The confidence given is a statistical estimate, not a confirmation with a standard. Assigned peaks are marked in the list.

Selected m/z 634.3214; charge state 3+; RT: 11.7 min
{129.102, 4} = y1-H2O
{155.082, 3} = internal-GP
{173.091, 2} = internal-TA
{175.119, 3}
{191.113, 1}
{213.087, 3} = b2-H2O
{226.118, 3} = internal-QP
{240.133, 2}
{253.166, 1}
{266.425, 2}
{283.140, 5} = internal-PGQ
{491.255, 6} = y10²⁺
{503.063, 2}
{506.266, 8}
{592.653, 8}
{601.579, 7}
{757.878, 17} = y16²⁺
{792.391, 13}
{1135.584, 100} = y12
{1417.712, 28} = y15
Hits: {"ETVGPPGQPGPGTHTAAQAK": 0.60}
Neutral mass: 1899.942 Da

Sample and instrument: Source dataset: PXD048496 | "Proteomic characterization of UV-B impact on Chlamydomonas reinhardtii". Organism(s): Chlamydomonas reinhardtii. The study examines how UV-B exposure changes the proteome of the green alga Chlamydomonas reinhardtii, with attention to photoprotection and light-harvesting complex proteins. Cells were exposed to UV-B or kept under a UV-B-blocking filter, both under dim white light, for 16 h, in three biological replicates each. Digest: trypsin. Recorded on Q Exactive HF.